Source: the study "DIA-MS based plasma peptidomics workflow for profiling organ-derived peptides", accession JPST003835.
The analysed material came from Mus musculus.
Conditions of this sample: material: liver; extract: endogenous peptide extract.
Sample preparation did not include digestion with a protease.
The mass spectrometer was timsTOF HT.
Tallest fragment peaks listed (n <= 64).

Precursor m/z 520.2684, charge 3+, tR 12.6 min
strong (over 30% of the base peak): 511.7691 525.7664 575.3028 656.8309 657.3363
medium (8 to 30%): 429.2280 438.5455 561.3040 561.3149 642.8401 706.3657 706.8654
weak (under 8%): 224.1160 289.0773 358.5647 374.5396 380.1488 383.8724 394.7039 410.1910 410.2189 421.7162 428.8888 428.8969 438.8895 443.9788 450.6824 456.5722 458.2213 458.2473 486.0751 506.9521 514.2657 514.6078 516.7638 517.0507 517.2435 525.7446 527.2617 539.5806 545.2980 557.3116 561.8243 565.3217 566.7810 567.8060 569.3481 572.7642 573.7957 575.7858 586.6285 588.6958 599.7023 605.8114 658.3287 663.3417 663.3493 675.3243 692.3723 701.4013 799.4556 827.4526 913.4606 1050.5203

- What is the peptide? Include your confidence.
  SFNHVTRAHVYVE 0.99

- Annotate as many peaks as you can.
  410.1910 = y3, 605.8114 = y10^2+, 421.7162 = b7^2+, 913.4606 = b8, 1050.5203 = b9, 525.7664 = b9^2+, 575.3028 = b10^2+, 656.8309 = b11^2+, 706.3657 = b12^2+, 516.7638 = b9-H2O^2+, 517.2435 = b9-NH3^2+, 566.7810 = b10-NH3^2+, 514.2657 = precursor-H2O^3+, 657.3363 = b11^2+ M+1, 706.8654 = b12^2+ M+1

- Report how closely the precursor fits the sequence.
  The calculated m/z is 520.2636, so the error is +9.3 ppm.